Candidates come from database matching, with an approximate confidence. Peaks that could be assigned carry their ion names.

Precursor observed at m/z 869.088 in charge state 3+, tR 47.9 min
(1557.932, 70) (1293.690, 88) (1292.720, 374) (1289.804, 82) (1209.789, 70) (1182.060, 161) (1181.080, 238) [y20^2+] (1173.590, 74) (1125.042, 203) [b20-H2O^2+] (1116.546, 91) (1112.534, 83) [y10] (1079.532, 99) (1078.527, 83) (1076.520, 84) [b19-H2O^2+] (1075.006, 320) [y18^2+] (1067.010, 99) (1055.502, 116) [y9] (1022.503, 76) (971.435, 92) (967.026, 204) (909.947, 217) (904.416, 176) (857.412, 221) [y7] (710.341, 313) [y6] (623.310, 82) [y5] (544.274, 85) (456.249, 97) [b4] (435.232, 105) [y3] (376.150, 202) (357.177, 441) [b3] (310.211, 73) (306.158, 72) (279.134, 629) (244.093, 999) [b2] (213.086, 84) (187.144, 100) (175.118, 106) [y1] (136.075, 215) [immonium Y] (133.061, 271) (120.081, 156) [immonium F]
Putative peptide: DQLVTQLHWQENGPTFSSTPYR picked at isotope +1 [highly likely, 90%]
Molecular formula: C116H170N32O37
Calculated mass: 2603.2405 Da
Share of listed intensity explained: 51%
From protein: Guanine nucleotide-exchange factor SEC12 (PREB, Q9HCU5)
Location: 225-246
Organism: Homo sapiens
Neutral mass: 2604.242 Da (M+1 peak)

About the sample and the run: The analysed material came from Homo sapiens. The digest was prepared with trypsin. Ion dissociation was performed by HCD.